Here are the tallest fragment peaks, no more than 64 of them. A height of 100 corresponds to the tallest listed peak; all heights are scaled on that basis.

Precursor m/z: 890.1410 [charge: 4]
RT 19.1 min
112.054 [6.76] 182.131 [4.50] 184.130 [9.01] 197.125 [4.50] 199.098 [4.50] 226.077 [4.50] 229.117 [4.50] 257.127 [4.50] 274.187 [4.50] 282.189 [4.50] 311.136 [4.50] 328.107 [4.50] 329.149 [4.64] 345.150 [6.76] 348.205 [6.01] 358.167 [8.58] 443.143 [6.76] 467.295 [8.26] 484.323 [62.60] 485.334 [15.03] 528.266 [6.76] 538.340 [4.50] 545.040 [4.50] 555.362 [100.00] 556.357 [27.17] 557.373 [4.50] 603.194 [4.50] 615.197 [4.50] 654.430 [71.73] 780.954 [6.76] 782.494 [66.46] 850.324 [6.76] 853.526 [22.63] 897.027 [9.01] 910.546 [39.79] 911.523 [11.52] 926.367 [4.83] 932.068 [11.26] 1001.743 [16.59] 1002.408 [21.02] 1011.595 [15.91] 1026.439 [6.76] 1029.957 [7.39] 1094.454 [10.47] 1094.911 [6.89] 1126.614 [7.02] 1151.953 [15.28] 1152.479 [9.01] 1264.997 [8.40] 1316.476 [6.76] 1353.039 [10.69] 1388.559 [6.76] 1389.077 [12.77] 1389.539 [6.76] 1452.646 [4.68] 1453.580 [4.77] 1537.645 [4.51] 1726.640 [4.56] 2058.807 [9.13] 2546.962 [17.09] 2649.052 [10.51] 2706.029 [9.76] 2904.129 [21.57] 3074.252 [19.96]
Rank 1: [+42.0106]-ATNEPEHEHRDEEEAGANEDEDTGAQVAPIVR (high, 90%)
Modified residues: acetylation on the N-terminus
Calculated monoisotopic mass: 3556.5575 Da
Matched intensity: 64%
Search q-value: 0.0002
Neutral mass: 3556.535 Da
Fragment ions:
112.054 [6.76][n/a] 182.131 [4.50][n/a] 184.130 [9.01][n/a] 197.125 [4.50][n/a] 199.098 [4.50][n/a] 226.077 [4.50][n/a] 229.117 [4.50][n/a] 257.127 [4.50][n/a] 274.187 [4.50][y2+] 282.189 [4.50][n/a] 311.136 [4.50][b3-H2O+] 328.107 [4.50][n/a] 329.149 [4.64][b3+] 345.150 [6.76][n/a] 348.205 [6.01][n/a] 358.167 [8.58][n/a] 443.143 [6.76][n/a] 467.295 [8.26][y4-NH3+] 484.323 [62.60][y4+] 485.334 [15.03][n/a] 528.266 [6.76][n/a] 538.340 [4.50][y5-NH3+] 545.040 [4.50][n/a] 555.362 [100.00][y5+] 556.357 [27.17][n/a] 557.373 [4.50][n/a] 603.194 [4.50][n/a] 615.197 [4.50][n/a] 654.430 [71.73][y6+] 780.954 [6.76][n/a] 782.494 [66.46][y7+] 850.324 [6.76][n/a] 853.526 [22.63][y8+] 897.027 [9.01][n/a] 910.546 [39.79][y9+] 911.523 [11.52][n/a] 926.367 [4.83][n/a] 932.068 [11.26][n/a] 1001.743 [16.59][b27+++] 1002.408 [21.02][n/a] 1011.595 [15.91][y10+] 1026.439 [6.76][n/a] 1029.957 [7.39][n/a] 1094.454 [10.47][b19++] 1094.911 [6.89][n/a] 1126.614 [7.02][y11+] 1151.953 [15.28][b20++] 1152.479 [9.01][n/a] 1264.997 [8.40][b22-H2O++] 1316.476 [6.76][n/a] 1353.039 [10.69][b24++] 1388.559 [6.76][b25++] 1389.077 [12.77][n/a] 1389.539 [6.76][n/a] 1452.646 [4.68][n/a] 1453.580 [4.77][n/a] 1537.645 [4.51][b28++] 1726.640 [4.56][n/a] 2058.807 [9.13][b18+] 2546.962 [17.09][b22+] 2649.052 [10.51][n/a] 2706.029 [9.76][n/a] 2904.129 [21.57][b26+] 3074.252 [19.96][b28+]

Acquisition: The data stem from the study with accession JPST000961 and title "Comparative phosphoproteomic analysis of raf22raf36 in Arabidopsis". The sample is from Arabidopsis thaliana. The proteins underwent trypsin digestion. Which instrument? TripleTOF 5600.